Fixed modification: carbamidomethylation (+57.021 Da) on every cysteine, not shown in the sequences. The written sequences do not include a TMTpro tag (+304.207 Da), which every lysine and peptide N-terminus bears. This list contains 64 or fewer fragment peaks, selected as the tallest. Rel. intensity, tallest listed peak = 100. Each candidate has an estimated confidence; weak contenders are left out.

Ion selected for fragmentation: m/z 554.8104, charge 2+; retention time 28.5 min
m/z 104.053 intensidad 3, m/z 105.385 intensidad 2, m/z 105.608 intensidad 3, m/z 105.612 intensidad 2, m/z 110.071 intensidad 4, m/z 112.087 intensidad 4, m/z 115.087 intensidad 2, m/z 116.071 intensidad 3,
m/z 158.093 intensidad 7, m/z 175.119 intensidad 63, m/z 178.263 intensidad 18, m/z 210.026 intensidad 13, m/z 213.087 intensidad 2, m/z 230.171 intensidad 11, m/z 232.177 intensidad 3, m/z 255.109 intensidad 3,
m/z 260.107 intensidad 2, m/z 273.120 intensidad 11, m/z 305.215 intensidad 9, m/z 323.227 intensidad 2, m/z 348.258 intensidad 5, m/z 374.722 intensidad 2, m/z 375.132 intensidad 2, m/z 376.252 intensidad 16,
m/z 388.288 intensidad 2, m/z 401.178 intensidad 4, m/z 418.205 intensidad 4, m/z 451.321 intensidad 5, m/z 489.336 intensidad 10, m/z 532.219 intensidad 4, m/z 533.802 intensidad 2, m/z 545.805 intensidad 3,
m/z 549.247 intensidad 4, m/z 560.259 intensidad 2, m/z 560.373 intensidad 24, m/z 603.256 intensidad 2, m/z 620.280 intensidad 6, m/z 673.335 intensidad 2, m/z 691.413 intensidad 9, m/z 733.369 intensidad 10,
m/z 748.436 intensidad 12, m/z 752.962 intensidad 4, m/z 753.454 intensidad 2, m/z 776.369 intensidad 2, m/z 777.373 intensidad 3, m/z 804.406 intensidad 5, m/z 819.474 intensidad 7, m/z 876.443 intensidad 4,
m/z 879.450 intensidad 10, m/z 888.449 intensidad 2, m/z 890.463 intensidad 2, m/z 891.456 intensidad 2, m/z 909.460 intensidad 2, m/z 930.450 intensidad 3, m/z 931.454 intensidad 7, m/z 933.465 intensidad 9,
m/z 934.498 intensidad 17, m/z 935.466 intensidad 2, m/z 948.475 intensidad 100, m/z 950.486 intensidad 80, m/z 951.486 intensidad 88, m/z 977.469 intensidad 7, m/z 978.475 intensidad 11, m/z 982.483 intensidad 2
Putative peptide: ALAMGADR (prob. 0.99)
Modifications: only the fixed ones
Elemental formula: C40[13C]7H82N12[15N]2O14S
Theoretical neutral mass: 1107.6031 Da
Intensity explained: 35%
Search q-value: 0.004
Termini: one end was not made by the enzyme
Residues whose order the peaks leave open: none
Fragment annotation: 175.119: y1+ | 560.373: b3+ | 934.498: b7+ | 376.252: b1+ | 748.436: b5+ | 273.120: y2-NH3+ | 489.336: b2+ | 733.369: y7+ | 691.413: b4+ | 305.215: whole tag | 158.093: y1-NH3+ | 819.474: b6+ | 620.280: y6+ | 348.258: a1+ | 401.178: y4-NH3+ | 549.247: y5+ | 532.219: y5-NH3+ | 112.087: imm R-NH3 | 418.205: y4+ | 545.805: precursor-H2O++ | 104.053: imm M | 603.256: y6-NH3+ | 375.132: int. MGAD | 260.107: int. AMG

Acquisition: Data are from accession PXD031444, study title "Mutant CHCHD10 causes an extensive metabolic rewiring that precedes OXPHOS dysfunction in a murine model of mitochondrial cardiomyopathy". Origin (species): Mus musculus. Recorded for this sample: material: heart. Proteolytic enzyme: trypsin. Fragmentation: HCD; instrument: Orbitrap Fusion Lumos.